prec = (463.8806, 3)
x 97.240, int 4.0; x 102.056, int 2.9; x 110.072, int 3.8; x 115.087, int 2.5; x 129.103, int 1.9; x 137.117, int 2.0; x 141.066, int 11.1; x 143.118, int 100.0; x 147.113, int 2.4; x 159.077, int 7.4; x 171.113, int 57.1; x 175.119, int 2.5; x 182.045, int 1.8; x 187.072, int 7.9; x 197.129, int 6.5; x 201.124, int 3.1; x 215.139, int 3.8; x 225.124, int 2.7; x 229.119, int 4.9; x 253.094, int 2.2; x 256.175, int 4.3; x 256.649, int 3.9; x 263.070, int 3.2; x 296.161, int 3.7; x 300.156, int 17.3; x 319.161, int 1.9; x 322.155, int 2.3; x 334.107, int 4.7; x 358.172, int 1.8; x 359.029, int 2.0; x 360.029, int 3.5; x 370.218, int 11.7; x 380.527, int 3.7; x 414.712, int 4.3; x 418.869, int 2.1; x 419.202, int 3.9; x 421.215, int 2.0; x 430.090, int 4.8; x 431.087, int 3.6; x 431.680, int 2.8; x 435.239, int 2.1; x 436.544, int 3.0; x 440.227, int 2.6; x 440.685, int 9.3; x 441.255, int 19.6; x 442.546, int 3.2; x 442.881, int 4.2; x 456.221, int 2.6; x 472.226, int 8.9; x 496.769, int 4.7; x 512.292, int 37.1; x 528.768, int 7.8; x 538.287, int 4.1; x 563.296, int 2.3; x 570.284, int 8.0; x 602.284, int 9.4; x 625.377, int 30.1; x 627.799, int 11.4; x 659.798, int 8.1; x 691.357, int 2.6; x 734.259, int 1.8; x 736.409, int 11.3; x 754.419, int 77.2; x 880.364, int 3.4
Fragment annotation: 175.12 y1+ +R, 322.16 y2+ +M[+15.9949], 435.24 y3+ +L, 563.30 y4+ +Q, 691.36 y5+ +Q, 414.71 y6++ +H, 472.23 y7++ +D, 528.77 y8++ +I, 602.28 y9++ +M[+15.9949], 659.80 y10++ +D, 187.07 b2+ +AD, 334.11 b3+ +M[+15.9949], 440.23 y7-CH4SO++, 496.77 y8-CH4SO++, 570.28 y9-CH4SO++, 627.80 y10-CH4SO++, 159.08 a2+, 442.55 parent-CH4SO+++, 110.07 imm H, 442.88 parent-CH4SO+++ 13C
Sequence: ADM[+15.9949]IDHQQLM[+15.9949]R
How sure: high, 90%
Alternatives: none
Modified residues: oxidation on M3 and oxidation on M10
Error: +1.7 ppm
Cleavages seen: 10 of 10
Protein match: AT21416p (Past1, Q8T8W3)
Residues the ladder does not order: none

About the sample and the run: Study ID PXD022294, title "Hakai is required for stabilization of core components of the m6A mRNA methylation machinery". The sample was sourced from Drosophila melanogaster. The sample: strain: S2R+; material: cells; silac mix: Hakai knockdown (heavy) vs lacZ control knockdown (light), forward. The protease here was trypsin. Acquired on Q Exactive Plus with HCD.